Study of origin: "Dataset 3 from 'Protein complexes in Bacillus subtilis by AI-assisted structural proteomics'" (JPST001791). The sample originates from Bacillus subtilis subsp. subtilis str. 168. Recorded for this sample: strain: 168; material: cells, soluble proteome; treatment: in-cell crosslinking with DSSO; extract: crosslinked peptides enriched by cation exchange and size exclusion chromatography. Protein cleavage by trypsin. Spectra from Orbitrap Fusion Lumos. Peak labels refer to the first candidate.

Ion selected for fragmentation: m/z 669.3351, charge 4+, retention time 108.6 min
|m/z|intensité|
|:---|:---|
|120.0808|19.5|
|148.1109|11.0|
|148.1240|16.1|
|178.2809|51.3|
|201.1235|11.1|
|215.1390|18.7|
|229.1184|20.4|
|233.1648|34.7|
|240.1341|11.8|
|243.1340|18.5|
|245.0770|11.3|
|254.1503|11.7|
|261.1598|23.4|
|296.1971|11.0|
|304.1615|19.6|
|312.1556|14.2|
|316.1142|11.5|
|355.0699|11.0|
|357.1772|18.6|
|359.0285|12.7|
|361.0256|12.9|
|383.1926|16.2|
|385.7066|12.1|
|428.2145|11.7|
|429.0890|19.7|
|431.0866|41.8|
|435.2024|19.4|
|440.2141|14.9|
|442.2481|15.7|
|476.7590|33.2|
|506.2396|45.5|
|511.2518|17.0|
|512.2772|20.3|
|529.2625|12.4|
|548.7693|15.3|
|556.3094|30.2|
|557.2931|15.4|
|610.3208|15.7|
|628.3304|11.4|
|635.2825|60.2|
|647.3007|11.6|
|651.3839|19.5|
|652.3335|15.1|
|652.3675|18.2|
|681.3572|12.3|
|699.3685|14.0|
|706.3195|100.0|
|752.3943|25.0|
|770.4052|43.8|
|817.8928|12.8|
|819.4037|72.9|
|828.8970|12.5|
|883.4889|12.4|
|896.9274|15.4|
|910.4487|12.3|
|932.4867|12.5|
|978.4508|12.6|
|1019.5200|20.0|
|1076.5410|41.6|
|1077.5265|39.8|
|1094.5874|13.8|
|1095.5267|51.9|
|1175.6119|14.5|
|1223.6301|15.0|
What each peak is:
| m/z | ion |
|---|---|
| 304.1615 | y2+ +ER |
| 435.2024 | y3+ +M |
| 506.2396 | y4+ +A |
| 635.2825 | y5+ +E |
| 706.3195 | y6+ +A |
| 819.4037 | y7+ +I |
| 932.4867 | y8+ +L |
| 1019.5200 | y9+ +S |
| 1076.5410 | y10+ +G |
| 1175.6119 | y11+ +V |
| 529.2625 | b5+ |
| 312.1556 | b3-H2O+ |
| 383.1926 | b4-H2O+ |
| 511.2518 | b5-H2O+ |
| 1223.6301 | b13-H2O+ |
| 316.1142 | ADE internal |
Best candidate: ESIAQIAAISAADEEVGSLIAEAMER
Reliability: fairly high, 90%
Alternative assignments: n/a
PTMs: none
Formula: C112H188N30O43S
Monoisotopic mass: 2673.3167 Da
Precursor mass error: -2.0 ppm
Share of listed intensity explained: 35%
Backbone bonds with an ion: 11 of 25
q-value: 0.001
Protein: 60 kDa chaperonin (groEL, R9S5T7)
Protein positions: 111-136
Protein's organism: Bacillus subtilis
Residues whose order the peaks leave open: E1-Q5, I6-E15, E25-R26